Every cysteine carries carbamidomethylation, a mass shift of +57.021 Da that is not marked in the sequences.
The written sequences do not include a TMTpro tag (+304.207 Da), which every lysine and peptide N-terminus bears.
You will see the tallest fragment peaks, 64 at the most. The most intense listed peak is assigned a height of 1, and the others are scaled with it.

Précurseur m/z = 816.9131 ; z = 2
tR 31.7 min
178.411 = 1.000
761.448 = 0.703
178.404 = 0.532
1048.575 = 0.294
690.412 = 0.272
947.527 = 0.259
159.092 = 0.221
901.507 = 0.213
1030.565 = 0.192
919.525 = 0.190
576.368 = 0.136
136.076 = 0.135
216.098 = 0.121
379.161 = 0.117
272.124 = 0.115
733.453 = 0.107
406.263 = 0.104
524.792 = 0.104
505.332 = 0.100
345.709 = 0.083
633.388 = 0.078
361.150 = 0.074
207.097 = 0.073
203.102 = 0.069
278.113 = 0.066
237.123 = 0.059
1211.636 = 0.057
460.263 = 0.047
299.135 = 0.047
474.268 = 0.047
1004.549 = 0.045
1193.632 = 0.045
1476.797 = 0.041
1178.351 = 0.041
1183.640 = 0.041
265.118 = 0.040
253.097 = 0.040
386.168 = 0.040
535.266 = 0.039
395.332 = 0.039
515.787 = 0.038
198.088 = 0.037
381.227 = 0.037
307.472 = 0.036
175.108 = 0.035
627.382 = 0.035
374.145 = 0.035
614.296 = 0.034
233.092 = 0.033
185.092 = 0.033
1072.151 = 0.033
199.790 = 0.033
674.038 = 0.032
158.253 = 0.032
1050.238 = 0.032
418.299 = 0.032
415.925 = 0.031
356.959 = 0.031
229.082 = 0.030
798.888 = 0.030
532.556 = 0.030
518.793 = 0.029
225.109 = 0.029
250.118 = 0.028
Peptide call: TVAGGAWTYNTTS (very high, 99%)
Modified residues: only the fixed ones
Chemical formula: C66[13C]7H110N16[15N]2O24
Theoretical neutral mass: 1631.8116 Da
Intensity explained: 44%
Bond coverage: 10 of 12
Measured neutral mass: 1631.812 Da
Interpreted peaks: 136.076: Y immonium | 159.092: W immonium | 207.097: y2 | 361.150: internal TYN-H2O | 379.161: internal TYN | 406.263: b1 | 505.332: b2 | 576.368: b3 | 633.388: b4 | 690.412: b5 | 733.453: a6 | 761.448: b6 | 947.527: b7 | 1030.565: b8-H2O | 1048.575: b8 | 1183.640: a9 | 1193.632: b9-H2O | 1211.636: b9

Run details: The specimen is from Homo sapiens. Conditions of this sample: strain: HCT116; material: cell lysate; extract: soluble fraction after 48-58 °C heat gradient; multiplexed treatments: water control, O-acetyl-ADP-ribose, ADP-ribose, nicotinamide, NAD, AMP (1 mM each). The proteins were cleaved with trypsin. Acquisition: HCD on Orbitrap Fusion Lumos.